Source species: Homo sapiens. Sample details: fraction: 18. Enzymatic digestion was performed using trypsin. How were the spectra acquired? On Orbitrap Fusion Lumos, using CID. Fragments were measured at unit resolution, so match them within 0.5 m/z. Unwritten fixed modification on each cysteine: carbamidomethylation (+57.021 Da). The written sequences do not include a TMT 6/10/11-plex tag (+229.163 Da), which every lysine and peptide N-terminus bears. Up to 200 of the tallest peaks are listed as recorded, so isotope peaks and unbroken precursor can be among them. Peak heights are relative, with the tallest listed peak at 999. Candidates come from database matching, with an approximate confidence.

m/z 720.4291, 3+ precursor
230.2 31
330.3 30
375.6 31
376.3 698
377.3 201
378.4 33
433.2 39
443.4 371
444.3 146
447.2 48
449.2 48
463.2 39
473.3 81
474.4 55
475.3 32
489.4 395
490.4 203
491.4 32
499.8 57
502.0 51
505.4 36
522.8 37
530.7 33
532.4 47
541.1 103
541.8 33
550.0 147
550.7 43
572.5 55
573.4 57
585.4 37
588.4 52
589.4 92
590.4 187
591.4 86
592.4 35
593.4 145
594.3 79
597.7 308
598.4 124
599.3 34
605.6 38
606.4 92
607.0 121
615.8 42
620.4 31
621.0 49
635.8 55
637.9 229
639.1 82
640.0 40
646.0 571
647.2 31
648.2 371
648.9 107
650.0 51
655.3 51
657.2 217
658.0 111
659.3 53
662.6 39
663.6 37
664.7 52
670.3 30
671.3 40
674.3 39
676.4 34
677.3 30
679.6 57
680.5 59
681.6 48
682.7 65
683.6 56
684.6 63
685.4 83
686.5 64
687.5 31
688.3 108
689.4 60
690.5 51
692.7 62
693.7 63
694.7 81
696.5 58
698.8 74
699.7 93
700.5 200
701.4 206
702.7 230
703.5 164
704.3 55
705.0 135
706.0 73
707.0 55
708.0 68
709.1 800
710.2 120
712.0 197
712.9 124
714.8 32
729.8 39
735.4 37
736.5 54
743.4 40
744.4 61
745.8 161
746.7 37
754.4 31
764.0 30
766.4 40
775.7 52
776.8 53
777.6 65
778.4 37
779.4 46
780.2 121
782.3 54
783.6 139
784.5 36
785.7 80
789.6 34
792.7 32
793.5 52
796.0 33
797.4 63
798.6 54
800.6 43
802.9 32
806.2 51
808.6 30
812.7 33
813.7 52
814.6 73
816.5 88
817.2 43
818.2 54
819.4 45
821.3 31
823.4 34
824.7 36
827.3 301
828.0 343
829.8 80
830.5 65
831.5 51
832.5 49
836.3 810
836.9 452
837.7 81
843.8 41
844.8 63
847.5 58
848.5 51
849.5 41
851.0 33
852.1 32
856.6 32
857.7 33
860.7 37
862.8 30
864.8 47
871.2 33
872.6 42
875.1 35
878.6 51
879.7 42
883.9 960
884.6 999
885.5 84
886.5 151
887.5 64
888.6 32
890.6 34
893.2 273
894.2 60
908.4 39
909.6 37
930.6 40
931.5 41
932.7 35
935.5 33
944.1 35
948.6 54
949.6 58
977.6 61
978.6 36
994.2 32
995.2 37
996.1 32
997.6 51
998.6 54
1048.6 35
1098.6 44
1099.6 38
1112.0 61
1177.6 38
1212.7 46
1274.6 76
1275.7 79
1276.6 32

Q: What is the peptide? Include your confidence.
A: VTYPPPLTLTEQTLK, 0.99

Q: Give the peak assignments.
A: 884.6 -> b6, 836.3 -> b13++, 376.3 -> y1, 489.4 -> y2, 648.2 -> b10-H2O++, 597.7 -> b9-H2O++, 827.3 -> b13-H2O++, 657.2 -> b10++, 701.4 -> y4-NH3, 377.3 -> y1 isotope, 700.5 -> y4-H2O, 590.4 -> y3, 550.0 -> b8++, 593.4 -> b3, 606.4 -> b9++, 591.4 -> y3 isotope, 885.5 -> b6 isotope, 785.7 -> b12++, 847.5 -> y5, 948.6 -> y6, 997.6 -> b7, 1098.6 -> b8, 1099.6 -> b8 isotope

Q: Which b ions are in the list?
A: b3, b6, b7, b8, b9, b10, b12 and b13.